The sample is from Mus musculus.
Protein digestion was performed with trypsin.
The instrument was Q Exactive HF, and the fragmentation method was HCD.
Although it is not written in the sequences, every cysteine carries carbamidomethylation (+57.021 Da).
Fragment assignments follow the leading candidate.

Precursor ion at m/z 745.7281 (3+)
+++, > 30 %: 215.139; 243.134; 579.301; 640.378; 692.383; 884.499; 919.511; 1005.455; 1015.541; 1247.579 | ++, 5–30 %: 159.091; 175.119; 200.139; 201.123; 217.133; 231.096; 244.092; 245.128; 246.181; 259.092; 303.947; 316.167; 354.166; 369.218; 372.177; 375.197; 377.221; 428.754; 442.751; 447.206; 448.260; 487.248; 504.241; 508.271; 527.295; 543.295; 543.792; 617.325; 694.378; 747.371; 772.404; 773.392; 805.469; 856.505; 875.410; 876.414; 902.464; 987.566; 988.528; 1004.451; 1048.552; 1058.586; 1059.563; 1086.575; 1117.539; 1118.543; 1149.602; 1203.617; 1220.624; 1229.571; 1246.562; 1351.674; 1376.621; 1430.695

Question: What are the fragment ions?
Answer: 217.133 = internal PF-CO; 231.096 = internal TE; 244.092 = internal EN; 245.128 = internal PF; 246.181 = y(2); 316.167 = internal IMA; 369.218 = b(6)++; 377.221 = y(3); 442.751 = b(7)++; 447.206 = internal PFMA; 448.260 = y(4); 508.271 = b(8)++; 527.295 = b(4); 543.792 = b(9)++; 579.301 = y(5); 640.378 = b(5); 692.383 = y(6); 772.404 = b(13)++; 805.469 = y(7); 856.505 = a(7); 884.499 = b(7); 919.511 = y(8); 1015.541 = b(8); 1048.552 = y(9); 1058.586 = a(9); 1086.575 = b(9); 1149.602 = y(10); 1203.617 = y(11)-NH3; 1351.674 = y(12); 1430.695 = b(12)

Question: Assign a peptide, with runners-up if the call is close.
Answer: IRQELPFMATENIIMAMVK (0.99)
Likely also present: IEELEEEIEAER [z=2] - 175.119 = y(1); 243.134 = b(2); 372.177 = b(3); 375.197 = y(3); 504.241 = y(4); 617.325 = y(5); 875.410 = y(7); 1004.451 = y(8); 1117.539 = y(9)